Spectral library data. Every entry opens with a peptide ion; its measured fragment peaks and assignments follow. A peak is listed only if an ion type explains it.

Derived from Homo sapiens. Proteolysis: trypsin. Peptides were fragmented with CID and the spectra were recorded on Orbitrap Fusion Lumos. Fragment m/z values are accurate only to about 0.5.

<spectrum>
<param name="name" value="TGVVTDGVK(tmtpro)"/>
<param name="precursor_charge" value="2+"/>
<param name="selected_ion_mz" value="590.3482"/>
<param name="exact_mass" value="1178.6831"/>
<mz>258.14 329.28 357.29 440.31 451.37 458.30 461.83 550.45 573.26 581.42 607.47 608.47 612.41 630.35 631.27 711.45 712.46 722.51 729.45 805.52 823.56 824.47 922.59</mz>
<rel>8 4 8 4 100 5 15 12 20 22 29 2 7 6 1 19 2 18 50 3 35 6 6</rel>
<assignment>"b3" "a4" "b4" "b5-18" "y1" "b5" "y6^2" "y2" "b6" "prec-18^2" "y3" "y3 13C" "b7-18" "b7" "b7 13C" "b8-18" "b8-18 13C" "y4" "b8" "y5-18" "y5" "y5 13C" "y6"</assignment>
</spectrum>
Estimated confidence: 99%

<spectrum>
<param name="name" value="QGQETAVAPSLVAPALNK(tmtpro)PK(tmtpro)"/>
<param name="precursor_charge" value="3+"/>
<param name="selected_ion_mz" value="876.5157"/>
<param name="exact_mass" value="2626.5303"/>
<mz>526.26 548.39 615.31 688.36 696.29 697.31 698.22 714.34 767.35 768.37 769.35 785.37 786.25 922.56 958.09 1007.11 1040.60 1093.65 1181.67 1252.72 1376.01 1376.89</mz>
<rel>2 5 2 12 4 11 3 4 9 13 5 16 8 100 61 9 3 10 2 3 5 4</rel>
<assignment>"b5-18" "y2" "b6" "y7^2" "b7-18" "b7-17" "b7-17 13C" "b7" "b8-18 or b16^2" "b8-17" "b8-17 13C" "b8" "b8 13C" "y12^2" "y13^2" "y14^2" "b18^2" "y16^2" "b12" "b13" "y7" "y7 13C"</assignment>
</spectrum>
Estimated confidence: 99%

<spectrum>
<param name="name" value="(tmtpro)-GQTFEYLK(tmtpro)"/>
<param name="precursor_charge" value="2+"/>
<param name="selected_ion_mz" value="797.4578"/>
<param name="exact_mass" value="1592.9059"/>
<mz>362.31 451.37 452.35 490.28 564.38 591.33 727.52 738.49 788.43 856.40 867.39 1003.53 1004.59 1030.54 1031.55 1104.66 1105.64 1125.52 1143.62 1144.61</mz>
<rel>12 100 15 20 50 18 65 25 45 22 59 24 11 61 22 38 11 18 85 26</rel>
<assignment>"b1" "y1" "y1 13C" "b2" "y2" "b3" "y3" "b4" "prec-18^2" "y4" "b5" "y5" "y5 13C" "b6" "b6 13C" "y6" "y6 13C" "b7-18" "b7" "b7 13C"</assignment>
</spectrum>
Estimated confidence: 99%